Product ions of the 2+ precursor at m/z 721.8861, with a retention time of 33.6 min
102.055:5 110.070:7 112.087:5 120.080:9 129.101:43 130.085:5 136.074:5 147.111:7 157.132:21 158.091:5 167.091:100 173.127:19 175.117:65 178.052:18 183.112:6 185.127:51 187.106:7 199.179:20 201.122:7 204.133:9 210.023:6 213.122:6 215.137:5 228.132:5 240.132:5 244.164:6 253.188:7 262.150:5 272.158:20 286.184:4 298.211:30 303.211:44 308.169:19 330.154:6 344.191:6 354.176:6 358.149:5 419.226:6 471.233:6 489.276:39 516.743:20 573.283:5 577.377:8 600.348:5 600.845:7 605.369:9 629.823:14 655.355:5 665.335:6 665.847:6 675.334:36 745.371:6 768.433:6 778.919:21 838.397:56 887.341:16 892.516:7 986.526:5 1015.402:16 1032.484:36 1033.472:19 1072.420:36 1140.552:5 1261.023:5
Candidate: IALLH(cam)YADGEKR (prob. 90%)
Mods: carbamidomethylation on H5
Elemental formula: C64H103N19O19
Precursor error: -7.0 ppm
Backbone bonds with an ion: 9 of 11
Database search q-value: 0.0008
Protein match: Large ribosomal subunit protein uL2 (rplB, Q9L0D7)
Species: Streptomyces coelicolor
Explained peaks:
| m/z | ion |
|---|---|
| 102.055 | Imm-E |
| 110.070 | Imm-H |
| 112.087 | Imm-R-NH3 |
| 136.074 | Imm-Y |
| 157.132 | a(2) |
| 158.091 | y(1)-NH3 |
| 175.117 | y(1) |
| 185.127 | b(2) |
| 286.184 | y(2)-NH3 |
| 298.211 | b(3) |
| 303.211 | y(2) |
| 308.169 | internal LH(cam) |
| 330.154 | internal H(cam)Y-CO |
| 358.149 | internal H(cam)Y |
| 471.233 | internal LH(cam)Y |
| 489.276 | y(4) |
| 516.743 | y(8)++ |
| 573.283 | y(9)++ |
| 577.377 | a(5) |
| 605.369 | b(5) |
| 629.823 | y(10)++ |
| 665.335 | y(11)++ |
| 675.334 | y(6) |
| 768.433 | b(6) |
| 838.397 | y(7) |
| 1032.484 | y(8) |
| 1140.552 | b(10) |

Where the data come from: Taxon: Streptomyces coelicolor A3(2). The study tests whether the antibiotic-responsive transcription factor WblC (WhiB7) changes the protein composition of ribosomes during tetracycline stress in Streptomyces coelicolor. 70S ribosome fractions from untreated wild type, tetracycline-treated wild type and tetracycline-treated ΔwblC cells were compared by label-free quantitative proteomics. The sample: strain: A3(2); material: 70S ribosome fraction; genotype: wild type; treatment: untreated. Protease: trypsin. Which instrument and fragmentation? Q Exactive and HCD.